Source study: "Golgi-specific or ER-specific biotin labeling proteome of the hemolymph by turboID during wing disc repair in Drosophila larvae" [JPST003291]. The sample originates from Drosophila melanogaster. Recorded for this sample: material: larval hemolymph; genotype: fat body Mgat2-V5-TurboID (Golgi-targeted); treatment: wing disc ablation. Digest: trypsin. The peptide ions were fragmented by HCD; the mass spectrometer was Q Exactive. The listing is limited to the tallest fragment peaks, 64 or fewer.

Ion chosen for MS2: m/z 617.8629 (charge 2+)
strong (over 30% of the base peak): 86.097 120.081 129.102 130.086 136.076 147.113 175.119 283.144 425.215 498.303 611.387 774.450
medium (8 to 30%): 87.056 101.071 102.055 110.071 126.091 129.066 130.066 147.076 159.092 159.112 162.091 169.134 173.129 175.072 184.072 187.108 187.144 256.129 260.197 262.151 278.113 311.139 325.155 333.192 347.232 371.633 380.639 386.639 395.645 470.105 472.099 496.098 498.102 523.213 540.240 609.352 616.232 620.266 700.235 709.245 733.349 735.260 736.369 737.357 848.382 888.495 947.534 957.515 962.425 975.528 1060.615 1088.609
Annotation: {"y1 +K": 147.113, "y2 +L": 260.197, "y3 +S": 347.232, "b4": 498.303, "b5 +I": 611.387, "b6 +Y": 774.450, "b7 +N": 888.495, "b8 +S": 975.528, "b9 +L": 1088.609, "y1-H2O": 129.102, "y1-NH3": 130.086, "b8-H2O": 957.515, "a8": 947.534, "a9": 1060.615, "precursor-NH3^2": 609.352, "int YN": 278.113, "Imm-L/I": 86.097, "Imm-N": 87.056, "Imm-Y": 136.076}
First choice: RILDIYNSLK
Confidence: 0.99
Elemental formula: C56H95N15O16
Calculated mass: 1233.7081 Da
Intensity explained: 48%
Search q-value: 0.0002
Precursor neutral mass: 1233.711 Da